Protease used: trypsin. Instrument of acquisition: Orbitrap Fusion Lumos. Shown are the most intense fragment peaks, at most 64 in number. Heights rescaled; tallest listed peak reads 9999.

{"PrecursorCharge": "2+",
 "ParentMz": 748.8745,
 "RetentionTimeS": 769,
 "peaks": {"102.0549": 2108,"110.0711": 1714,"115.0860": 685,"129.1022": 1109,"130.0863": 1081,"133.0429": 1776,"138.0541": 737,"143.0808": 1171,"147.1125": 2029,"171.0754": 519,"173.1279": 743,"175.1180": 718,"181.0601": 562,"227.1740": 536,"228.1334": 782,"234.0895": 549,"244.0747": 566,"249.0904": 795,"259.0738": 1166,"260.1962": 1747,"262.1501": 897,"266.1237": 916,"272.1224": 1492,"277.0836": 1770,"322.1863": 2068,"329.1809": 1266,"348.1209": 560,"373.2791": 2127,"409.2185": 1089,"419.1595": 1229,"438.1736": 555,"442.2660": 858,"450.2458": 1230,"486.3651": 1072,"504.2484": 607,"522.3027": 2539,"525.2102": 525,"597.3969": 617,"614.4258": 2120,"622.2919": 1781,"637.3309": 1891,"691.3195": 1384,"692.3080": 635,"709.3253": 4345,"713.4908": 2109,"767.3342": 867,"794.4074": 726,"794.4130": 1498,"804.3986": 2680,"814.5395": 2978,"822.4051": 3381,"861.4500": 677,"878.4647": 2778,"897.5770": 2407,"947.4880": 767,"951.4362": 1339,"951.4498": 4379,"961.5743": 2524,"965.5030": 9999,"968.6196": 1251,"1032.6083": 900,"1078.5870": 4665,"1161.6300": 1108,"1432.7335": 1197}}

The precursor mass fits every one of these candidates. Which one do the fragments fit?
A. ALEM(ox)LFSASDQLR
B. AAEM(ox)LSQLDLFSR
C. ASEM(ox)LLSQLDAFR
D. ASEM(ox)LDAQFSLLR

Choice B, AAEM(ox)LSQLDLFSR.

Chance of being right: 99%
Marked peaks:
102.0549,E immonium
115.0860,a2
143.0808,b2
175.1180,y1
262.1501,y2
272.1224,b3
329.1809,int(LSQ)
348.1209,int(AEM(ox))
409.2185,y3
419.1595,b4
442.2660,int(LSQL)
522.3027,y4
637.3309,y5
861.4500,y7-NH3
878.4647,y7
947.4880,y8-H2O
965.5030,y8
1078.5870,y9
1161.6300,y10-CH4SO
Probably co-isolated: ALHQGDSLEC(cam)TAM(ox)TVQILLK [z=3] - y1 147.1125, y2 260.1962, b3 322.1863, y3 373.2791, b4 450.2458, y4 486.3651, y5 614.4258, b6 622.2919, b7 709.3253, y6 713.4908, y7 814.5395, b8 822.4051, b9 951.4498, y8 961.5743, y9 1032.6083